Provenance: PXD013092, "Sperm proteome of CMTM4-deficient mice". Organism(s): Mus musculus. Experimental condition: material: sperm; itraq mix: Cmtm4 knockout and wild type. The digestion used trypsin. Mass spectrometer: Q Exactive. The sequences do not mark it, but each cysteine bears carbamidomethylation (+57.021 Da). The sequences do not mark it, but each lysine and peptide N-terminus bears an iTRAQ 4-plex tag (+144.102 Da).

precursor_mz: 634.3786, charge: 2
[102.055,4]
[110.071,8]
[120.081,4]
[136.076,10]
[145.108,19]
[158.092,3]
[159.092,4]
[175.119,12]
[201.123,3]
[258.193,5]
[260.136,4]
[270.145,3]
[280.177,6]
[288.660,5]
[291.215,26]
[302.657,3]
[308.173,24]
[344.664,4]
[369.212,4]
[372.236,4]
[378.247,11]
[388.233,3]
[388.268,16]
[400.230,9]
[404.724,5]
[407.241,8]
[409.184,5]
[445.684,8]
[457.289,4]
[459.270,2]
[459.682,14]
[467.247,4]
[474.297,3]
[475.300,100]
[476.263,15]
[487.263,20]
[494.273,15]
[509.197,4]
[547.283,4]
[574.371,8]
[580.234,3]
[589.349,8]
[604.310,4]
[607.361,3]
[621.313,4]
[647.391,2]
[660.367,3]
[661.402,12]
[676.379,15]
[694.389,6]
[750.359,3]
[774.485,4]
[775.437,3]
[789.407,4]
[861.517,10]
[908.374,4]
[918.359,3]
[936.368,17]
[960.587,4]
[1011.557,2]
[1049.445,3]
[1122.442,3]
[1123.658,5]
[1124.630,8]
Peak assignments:
| m/z | ion |
|---|---|
| 291.215 | y1 |
| 378.247 | y2 |
| 475.300 | y3 |
| 574.371 | y4 |
| 661.402 | y5 |
| 774.485 | y6 |
| 861.517 | y7 |
| 960.587 | y8 |
| 308.173 | b1 |
| 407.241 | b2 |
| 494.273 | b3 |
| 607.361 | b4 |
| 694.389 | b5 |
| 457.289 | y3-H2O |
| 476.263 | b3-H2O |
| 589.349 | b4-H2O |
| 676.379 | b5-H2O |
| 280.177 | a1 |
| 201.123 | internal-SI |
| 136.076 | imm. Y |
| 145.108 | cleaved tag |
Leading candidate: YVSISVPSK
Confidence: confident, 99%
Modified residues: only the fixed ones
Chemical formula: C53[13C]6H98N12[15N]2O16
Mass error: -0.1 ppm
Matched intensity: 57%
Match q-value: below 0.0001
Source protein: Adenosine 3'-phospho 5'-phosphosulfate transporter 2 (Slc35b3, Q922Q5)
Residues: 11-19
Taxon: Mus musculus
Observed mass: 1266.743 Da
Order not shown by the fragments: none